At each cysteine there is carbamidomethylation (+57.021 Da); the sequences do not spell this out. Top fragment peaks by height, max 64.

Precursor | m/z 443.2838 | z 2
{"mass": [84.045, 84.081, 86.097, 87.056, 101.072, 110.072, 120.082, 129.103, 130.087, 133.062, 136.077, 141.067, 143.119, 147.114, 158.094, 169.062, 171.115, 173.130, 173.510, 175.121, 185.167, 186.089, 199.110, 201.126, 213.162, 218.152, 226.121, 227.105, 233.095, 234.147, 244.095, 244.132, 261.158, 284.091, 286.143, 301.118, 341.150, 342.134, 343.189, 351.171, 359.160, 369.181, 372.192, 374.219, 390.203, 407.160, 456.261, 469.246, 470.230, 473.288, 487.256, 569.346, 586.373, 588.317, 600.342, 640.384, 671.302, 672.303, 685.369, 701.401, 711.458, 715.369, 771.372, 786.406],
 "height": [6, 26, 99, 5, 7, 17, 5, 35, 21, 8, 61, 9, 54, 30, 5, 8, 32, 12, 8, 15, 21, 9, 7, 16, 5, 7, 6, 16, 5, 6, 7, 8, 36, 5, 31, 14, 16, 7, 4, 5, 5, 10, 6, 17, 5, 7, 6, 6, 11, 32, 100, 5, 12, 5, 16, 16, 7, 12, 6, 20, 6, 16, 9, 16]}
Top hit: RVAELAVK
Match confidence: good, 85%
Also possible: RDILAAVK [speculative, 10%]
More than one sequence is compatible with the scan.
Mods: none
Molecular formula: C39H72N12O11
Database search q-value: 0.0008
Taxon: Saccharomyces cerevisiae
Stretches of unproven order: R1-E4
Explained peaks (first sequence): 86.10 imm L/I, 129.10 y1-H2O, 147.11 y1, 84.08 imm K-NH3, 130.09 y1-NH3, 640.38 b6, 84.05 imm E-H2O, 456.26 b4, 569.35 b5

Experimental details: Biological source: Saccharomyces cerevisiae. Sample conditions: method: nano C18 LC, Orbitrap Fusion DDA, label-free. The proteins had been digested by trypsin. Dissociation method: HCD.